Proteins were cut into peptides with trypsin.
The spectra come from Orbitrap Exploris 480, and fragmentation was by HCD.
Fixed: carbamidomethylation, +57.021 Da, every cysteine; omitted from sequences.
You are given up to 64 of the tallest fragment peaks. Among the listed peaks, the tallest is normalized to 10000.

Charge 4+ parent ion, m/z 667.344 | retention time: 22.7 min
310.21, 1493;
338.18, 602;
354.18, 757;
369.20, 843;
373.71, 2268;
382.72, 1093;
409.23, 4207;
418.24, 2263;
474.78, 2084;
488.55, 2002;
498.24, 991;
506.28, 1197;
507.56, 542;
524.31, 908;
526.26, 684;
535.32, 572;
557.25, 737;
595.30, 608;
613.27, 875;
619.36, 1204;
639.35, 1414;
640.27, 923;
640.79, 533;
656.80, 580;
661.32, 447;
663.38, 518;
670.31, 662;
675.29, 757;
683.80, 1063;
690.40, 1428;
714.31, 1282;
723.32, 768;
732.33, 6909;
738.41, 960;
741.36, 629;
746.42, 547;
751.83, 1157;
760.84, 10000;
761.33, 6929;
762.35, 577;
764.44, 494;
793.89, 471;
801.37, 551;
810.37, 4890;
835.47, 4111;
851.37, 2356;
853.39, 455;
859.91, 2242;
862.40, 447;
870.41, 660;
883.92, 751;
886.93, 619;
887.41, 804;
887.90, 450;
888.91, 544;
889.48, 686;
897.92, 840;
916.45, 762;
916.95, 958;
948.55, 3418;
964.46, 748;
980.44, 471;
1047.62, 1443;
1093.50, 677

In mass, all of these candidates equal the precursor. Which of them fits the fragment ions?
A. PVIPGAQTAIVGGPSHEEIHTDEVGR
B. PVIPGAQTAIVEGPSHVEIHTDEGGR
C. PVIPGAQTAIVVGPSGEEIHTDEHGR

PVIPGAQTAIVVGPSGEEIHTDEHGR, option C. Matched ions (b and y): 10 for A, 10 for B and 21 for C.

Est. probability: 99%
Peak annotations: 369.20 (y3), 498.24 (y4), 613.27 (y5), 714.31 (y6), 851.37 (y7), 964.46 (y8), 1093.50 (y9), 683.80 (y12^2+), 732.33 (y13^2+), 488.55 (y13^3+), 760.84 (y14^2+), 507.56 (y14^3+), 810.37 (y15^2+), 859.91 (y16^2+), 916.45 (y17^2+), 310.21 (b3), 535.32 (b6), 663.38 (b7), 835.47 (b9), 948.55 (b10), 1047.62 (b11), 675.29 (y12-NH3^2+), 723.32 (y13-H2O^2+), 751.83 (y14-H2O^2+), 801.37 (y15-H2O^2+), 746.42 (b8-H2O), 354.18 (int. PGAQ), 526.26 (int. PGAQTA), 916.95 (y17^2+ iso1)